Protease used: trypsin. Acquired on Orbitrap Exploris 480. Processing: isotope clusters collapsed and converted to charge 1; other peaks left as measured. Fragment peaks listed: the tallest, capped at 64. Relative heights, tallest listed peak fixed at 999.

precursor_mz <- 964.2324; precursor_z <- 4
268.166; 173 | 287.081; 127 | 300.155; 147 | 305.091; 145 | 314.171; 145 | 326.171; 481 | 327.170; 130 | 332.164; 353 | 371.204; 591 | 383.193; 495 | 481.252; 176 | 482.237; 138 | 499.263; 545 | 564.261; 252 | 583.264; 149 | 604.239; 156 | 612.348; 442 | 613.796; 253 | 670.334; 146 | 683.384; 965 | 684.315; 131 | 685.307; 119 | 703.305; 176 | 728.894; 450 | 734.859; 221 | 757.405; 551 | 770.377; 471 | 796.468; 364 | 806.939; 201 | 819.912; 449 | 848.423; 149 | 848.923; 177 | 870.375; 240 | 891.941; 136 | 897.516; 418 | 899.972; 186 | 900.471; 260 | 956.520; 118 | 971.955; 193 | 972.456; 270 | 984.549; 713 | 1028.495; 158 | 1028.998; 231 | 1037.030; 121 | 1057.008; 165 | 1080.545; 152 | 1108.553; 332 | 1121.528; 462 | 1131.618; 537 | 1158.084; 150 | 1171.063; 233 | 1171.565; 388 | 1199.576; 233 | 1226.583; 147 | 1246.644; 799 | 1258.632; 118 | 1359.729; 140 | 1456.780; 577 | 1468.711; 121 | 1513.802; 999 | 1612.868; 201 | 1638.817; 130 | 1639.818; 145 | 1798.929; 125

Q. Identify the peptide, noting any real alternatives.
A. M(ox)AINHTGEKEVLEAVGSC(cam)LGEVGPIDFSTIAIQHSK
Estimated probability: 99%
Could also be: none

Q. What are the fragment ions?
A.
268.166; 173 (b3-CH4SO) | 287.081; 127 (internal-GSC(cam)-H2O) | 300.155; 147 (internal-EAV) | 305.091; 145 (internal-GSC(cam)) | 314.171; 145 (internal-LEA) | 326.171; 481 (internal-PID) | 327.170; 130 (none) | 332.164; 353 (b3) | 371.204; 591 (y3) | 383.193; 495 (internal-EVGP) | 481.252; 176 (y4-H2O) | 482.237; 138 (y4-NH3) | 499.263; 545 (y4) | 564.261; 252 (b10 2+) | 583.264; 149 (b5) | 604.239; 156 (none) | 612.348; 442 (y5) | 613.796; 253 (b11 2+) | 670.334; 146 (b12 2+) | 683.384; 965 (y6) | 684.315; 131 (b6) | 685.307; 119 (none) | 703.305; 176 (none) | 728.894; 450 (y13 2+) | 734.859; 221 (b13 2+) | 757.405; 551 (y14 2+) | 770.377; 471 (b14 2+) | 796.468; 364 (y7) | 806.939; 201 (y15 2+) | 819.912; 449 (b15 2+) | 848.423; 149 (b16 2+) | 848.923; 177 (b16 2+ isotope) | 870.375; 240 (b8) | 891.941; 136 (b17 2+) | 897.516; 418 (y8) | 899.972; 186 (y17 2+) | 900.471; 260 (y17 2+ isotope) | 956.520; 118 (y18 2+) | 971.955; 193 (b18 2+) | 972.456; 270 (b18 2+ isotope) | 984.549; 713 (y9) | 1028.495; 158 (b19 2+) | 1028.998; 231 (b19 2+ isotope) | 1037.030; 121 (none) | 1057.008; 165 (b20 2+) | 1080.545; 152 (none) | 1108.553; 332 (y21 2+) | 1121.528; 462 (b21 2+) | 1131.618; 537 (y10) | 1158.084; 150 (y22 2+) | 1171.063; 233 (b22 2+) | 1171.565; 388 (b22 2+ isotope) | 1199.576; 233 (b23 2+) | 1226.583; 147 (b11) | 1246.644; 799 (y11) | 1258.632; 118 (none) | 1359.729; 140 (y12) | 1456.780; 577 (y13) | 1468.711; 121 (b13) | 1513.802; 999 (y14) | 1612.868; 201 (y15) | 1638.817; 130 (b15) | 1639.818; 145 (b15 isotope) | 1798.929; 125 (y17)